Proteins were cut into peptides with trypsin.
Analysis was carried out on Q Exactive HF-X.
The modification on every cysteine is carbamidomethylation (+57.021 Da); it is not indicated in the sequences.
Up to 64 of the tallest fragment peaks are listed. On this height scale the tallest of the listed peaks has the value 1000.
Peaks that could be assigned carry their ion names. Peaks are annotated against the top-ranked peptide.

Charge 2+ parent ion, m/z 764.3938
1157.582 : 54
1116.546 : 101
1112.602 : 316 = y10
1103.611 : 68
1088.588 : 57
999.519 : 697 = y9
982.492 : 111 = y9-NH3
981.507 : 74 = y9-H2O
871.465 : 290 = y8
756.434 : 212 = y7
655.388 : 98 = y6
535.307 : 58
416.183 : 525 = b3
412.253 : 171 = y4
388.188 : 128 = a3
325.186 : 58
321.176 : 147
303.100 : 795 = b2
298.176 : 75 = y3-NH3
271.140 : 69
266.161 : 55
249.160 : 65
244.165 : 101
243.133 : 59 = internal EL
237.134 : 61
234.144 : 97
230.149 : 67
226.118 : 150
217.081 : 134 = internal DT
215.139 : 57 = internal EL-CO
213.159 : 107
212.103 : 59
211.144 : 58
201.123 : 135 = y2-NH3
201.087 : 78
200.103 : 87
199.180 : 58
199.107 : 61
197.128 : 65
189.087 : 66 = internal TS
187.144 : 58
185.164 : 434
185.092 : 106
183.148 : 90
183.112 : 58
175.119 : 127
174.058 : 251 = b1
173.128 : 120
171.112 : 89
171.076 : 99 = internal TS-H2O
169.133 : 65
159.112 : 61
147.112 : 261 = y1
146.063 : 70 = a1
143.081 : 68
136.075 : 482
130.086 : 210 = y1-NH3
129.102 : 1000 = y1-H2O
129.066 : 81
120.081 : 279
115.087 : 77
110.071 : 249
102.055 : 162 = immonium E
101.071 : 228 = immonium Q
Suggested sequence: [+42.0106]-MELIQDTSRPPAK - 0.99
Modifications: acetylation on the N-terminus
Cleavages seen: 9 of 12
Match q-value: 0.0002
Observed mass: 1526.773 Da
Order not shown by the fragments: S8-R9, P10-A12